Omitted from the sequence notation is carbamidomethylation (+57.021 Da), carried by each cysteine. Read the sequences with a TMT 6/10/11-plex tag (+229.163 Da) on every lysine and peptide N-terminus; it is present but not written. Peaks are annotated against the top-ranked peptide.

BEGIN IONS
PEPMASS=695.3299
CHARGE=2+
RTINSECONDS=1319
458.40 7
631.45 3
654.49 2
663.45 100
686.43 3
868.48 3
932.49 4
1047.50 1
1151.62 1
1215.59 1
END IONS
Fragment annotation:
932.49 y8
1047.50 y9 +D
458.40 b2 +LD
1215.59 b9
686.43 precursor-18^2
Candidate: LDGSM(ox)SYSER
ID confidence: good
Modified residues: oxidation on M5
Intensity explained: 13%
Bonds covered: 3 of 9
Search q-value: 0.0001
Protein match: Lymphoid-specific helicase (HELLS, Q9NRZ9)
Precursor neutral mass: 1388.645 Da
Stretches of unproven order: G3-E9

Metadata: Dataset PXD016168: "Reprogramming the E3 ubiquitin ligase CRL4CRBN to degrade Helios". Sample organism: Homo sapiens. Experimental condition: run type: fraction series; strain: Jurkat; material: cells; health: T-cell acute lymphoblastic leukemia cell line; time: 4 hours; tmt channels: vehicle (DMSO) x3, ALV1 1 µM, ALV2 1 µM; fraction: 17. Proteins were digested with trypsin. Instrument and fragmentation method: Orbitrap Fusion Lumos, CID. MS2 resolution: low (0.5 m/z tolerance).